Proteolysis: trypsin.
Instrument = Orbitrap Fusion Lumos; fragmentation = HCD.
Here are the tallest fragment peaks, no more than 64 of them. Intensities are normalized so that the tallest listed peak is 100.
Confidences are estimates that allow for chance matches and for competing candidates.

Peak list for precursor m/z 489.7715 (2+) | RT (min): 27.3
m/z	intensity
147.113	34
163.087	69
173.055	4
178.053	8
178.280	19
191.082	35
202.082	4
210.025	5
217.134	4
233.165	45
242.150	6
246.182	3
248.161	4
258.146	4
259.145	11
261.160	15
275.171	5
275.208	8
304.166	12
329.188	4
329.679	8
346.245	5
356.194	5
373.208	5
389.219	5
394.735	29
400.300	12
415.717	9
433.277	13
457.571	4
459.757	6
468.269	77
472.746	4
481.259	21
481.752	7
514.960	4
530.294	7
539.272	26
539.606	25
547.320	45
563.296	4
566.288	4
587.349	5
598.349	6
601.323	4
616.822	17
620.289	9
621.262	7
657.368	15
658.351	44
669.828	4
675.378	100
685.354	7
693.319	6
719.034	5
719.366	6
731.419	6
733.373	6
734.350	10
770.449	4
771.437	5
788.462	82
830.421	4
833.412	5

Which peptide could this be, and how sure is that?
[+43.0058]-FLQNSAKK
Confidence in the match: probable, 90%
Alternative assignments: none

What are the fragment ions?
y1 = 147.113, a1 = 163.087, b1 = 191.082, int NS = 202.082, int LQ = 242.150, y2 = 275.208, b2 = 304.166, y6-H2O²⁺ = 329.188, y6-NH3²⁺ = 329.679, y3 = 346.245, int LQN = 356.194, y7²⁺ = 394.735, y4 = 433.277, precursor-NH3²⁺ = 481.259, y5-NH3 = 530.294, y5 = 547.320, y6-H2O = 657.368, y6-NH3 = 658.351, y6 = 675.378, y7-H2O = 770.449, y7-NH3 = 771.437, y7 = 788.462

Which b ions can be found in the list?
b1 and b2.

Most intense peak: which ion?
At m/z 675.378: y6, corresponding to the last 6 residues (QNSAKK), charge 1+.